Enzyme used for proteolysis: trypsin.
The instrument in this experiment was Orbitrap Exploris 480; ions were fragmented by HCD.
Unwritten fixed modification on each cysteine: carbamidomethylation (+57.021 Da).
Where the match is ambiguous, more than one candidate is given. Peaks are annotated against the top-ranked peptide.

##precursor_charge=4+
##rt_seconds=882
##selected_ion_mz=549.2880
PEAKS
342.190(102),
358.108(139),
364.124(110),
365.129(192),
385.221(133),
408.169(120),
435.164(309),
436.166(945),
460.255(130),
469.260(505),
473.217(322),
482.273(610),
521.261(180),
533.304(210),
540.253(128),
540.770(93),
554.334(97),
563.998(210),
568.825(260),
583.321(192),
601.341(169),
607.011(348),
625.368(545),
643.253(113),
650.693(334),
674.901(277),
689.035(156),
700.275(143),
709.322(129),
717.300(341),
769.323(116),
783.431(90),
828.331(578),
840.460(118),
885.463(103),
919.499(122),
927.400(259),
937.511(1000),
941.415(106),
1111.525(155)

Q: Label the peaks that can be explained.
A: {"y9": 937.511, "y4": 482.273, "b7-18": 828.331, "y12^2": 625.368, "y9^2": 469.260, "y17^3": 607.011, "y18^3": 650.693, "y13^2": 674.901, "y11^2": 568.825, "b8-18": 927.400, "y10^2": 533.304, "y16^3": 563.998, "y5": 583.321, "y19^3": 689.035, "b10-18": 1111.525, "b6-18": 700.275, "b3-18": 358.108, "y3": 385.221, "y9-18^2": 460.255, "y9-18": 919.499, "y8": 840.460, "b5-18": 643.253, "RGQ internal": 342.190, "y7": 783.431}

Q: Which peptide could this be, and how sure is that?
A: EDMERGQVLAKPGSITPHTK
Estimated confidence: confident, 99%

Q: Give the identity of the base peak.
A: Assignment for m/z 937.511: y9, i.e. the last 9 residues (PGSITPHTK), charge 1+.